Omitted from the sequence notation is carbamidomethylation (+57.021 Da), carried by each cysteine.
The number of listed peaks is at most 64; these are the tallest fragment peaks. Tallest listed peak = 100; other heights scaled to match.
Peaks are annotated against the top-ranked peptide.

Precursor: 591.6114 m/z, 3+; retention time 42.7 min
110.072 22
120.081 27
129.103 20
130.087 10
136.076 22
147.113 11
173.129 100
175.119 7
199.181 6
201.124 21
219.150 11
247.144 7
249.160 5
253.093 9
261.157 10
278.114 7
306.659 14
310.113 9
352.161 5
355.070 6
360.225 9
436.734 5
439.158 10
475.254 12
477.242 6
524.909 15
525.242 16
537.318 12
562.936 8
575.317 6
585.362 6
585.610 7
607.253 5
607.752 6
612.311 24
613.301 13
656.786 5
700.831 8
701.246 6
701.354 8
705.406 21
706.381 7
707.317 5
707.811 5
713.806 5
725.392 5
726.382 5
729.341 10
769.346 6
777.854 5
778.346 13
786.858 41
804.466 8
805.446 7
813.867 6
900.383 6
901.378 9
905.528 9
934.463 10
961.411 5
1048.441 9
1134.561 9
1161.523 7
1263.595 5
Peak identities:
  147.113 y1 +K
  261.157 y2 +N
  360.225 y3 +V
  475.254 y4 +D
  612.311 y5 +H
  306.659 y5++
  725.392 y6 +I
  436.734 y7++ +F
  1134.561 y9 +FD
  1263.595 y10 +E
  700.831 y11++ +H
  729.341 y12++ +G
  786.858 y13++ +N[Deamidated]
  524.909 y13+++
  201.124 b2 +SL
  901.378 b8
  1048.441 b9 +F
  1161.523 b10 +I
  707.317 b12++ +HD
  813.867 b14++ +VN
  129.103 y1-H2O
  130.087 y1-NH3
  777.854 y13-H2O++
  778.346 y13-NH3++
  173.129 a2
  585.610 parent-H2O+++
  253.093 internal HD
  310.113 internal N[Deamidated]GH
  352.161 internal HDV
  439.158 internal N[Deamidated]GHE
  110.072 immonium H
  120.081 immonium F
  525.242 y13+++ 13C
Call: SLN[Deamidated]GHEFDFIHDVNK
ID confidence: secure, 99%
Mods: deamidation on N3
Molecular formula: C79H113N21O26
Measured neutral mass: 1771.812 Da

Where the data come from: The sample analysed here came from Homo sapiens. For these spectra the fragmentation method was HCD.